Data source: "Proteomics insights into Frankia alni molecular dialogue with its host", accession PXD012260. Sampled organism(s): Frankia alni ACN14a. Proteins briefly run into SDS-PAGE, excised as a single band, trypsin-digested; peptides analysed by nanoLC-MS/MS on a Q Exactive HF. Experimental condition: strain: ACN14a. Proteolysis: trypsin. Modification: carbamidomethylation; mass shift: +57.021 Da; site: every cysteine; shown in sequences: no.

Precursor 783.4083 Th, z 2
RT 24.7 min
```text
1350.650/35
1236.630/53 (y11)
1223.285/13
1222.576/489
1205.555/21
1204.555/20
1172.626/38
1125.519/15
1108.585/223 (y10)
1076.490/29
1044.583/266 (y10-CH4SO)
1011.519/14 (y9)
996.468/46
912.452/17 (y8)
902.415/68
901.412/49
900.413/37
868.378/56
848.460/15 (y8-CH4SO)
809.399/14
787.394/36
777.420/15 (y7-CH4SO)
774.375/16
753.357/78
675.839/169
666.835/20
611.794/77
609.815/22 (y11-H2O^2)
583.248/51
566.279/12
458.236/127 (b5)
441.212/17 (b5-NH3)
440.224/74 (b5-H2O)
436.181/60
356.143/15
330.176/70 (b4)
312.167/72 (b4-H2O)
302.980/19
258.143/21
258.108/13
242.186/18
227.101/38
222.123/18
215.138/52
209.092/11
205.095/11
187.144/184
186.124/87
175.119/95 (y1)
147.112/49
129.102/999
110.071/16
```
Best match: GSGKQPVATTM[Oxidation]AFVR [90%]
Modifications: oxidation on M11
Calculated mass: 1564.8032 Da
Mass error: -0.7 ppm
Protein's organism: Frankia alni
Residues whose order the peaks leave open: G1-K4, A8-V14
Probable second peptide in the scan: TLKPEKDGLFCEK, 2+, precursor 782.91. Ions: 147.112 -> y1; 215.138 -> b2; 583.248 -> y4; 753.357 -> y6; 1125.519 -> y9; 1222.576 -> y10